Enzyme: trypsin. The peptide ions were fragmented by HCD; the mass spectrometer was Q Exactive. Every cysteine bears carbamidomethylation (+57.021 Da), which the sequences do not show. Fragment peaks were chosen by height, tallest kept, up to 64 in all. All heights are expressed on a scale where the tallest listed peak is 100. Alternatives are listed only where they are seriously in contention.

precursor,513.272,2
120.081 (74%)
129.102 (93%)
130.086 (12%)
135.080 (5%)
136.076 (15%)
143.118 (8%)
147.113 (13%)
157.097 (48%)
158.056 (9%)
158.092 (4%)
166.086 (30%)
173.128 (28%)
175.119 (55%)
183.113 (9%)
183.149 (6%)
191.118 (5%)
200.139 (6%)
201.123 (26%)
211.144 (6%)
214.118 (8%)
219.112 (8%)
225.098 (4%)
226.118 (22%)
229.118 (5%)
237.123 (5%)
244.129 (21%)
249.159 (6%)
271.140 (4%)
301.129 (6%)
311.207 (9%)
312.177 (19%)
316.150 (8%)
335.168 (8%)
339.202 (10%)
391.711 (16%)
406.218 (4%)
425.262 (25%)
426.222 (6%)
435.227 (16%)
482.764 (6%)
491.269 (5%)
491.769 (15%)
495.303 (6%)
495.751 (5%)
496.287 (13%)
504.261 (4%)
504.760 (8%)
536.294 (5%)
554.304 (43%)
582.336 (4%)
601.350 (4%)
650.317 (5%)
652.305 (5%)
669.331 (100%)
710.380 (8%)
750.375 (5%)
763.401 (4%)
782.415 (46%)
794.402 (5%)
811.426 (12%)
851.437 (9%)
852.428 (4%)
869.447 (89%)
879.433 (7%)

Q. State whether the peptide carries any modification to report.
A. Yes. Modification list: carbamylation on the N-terminus.

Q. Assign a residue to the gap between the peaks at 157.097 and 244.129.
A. The residue mass of serine (S) is 87.032, which matches the gap of 87.032.

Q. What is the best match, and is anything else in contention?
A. (+43.01)-LSLDELHR (confidence 90%)

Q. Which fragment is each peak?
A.
- y1, 175.119
- y2, 312.177
- y3, 425.262
- y4, 554.304
- y5, 669.331
- y5++, 335.168
- y6, 782.415
- y6++, 391.711
- y7, 869.447
- y7++, 435.227
- b1, 157.097
- b2, 244.129
- y1-NH3, 158.092
- y4-H2O, 536.294
- y5-NH3, 652.305
- y7-NH3, 852.428
- b2-H2O, 226.118
- b3-H2O, 339.202
- a1, 129.102
- precursor-NH3++, 504.760
- int. SL-CO, 173.128
- int. SL-H2O, 183.113
- int. SL, 201.123
- int. LD, 229.118
- int. SLD, 316.150

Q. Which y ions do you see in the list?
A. y1, y2, y3, y4, y5, y6 and y7.

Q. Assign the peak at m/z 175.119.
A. m/z 175.119: y1, the last residue (R), charge 1+.

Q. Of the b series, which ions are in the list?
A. b1 and b2.

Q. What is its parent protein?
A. Sodium/potassium-transporting ATPase subunit alpha-1 (ATP1A1, P05023), residues 46 to 53.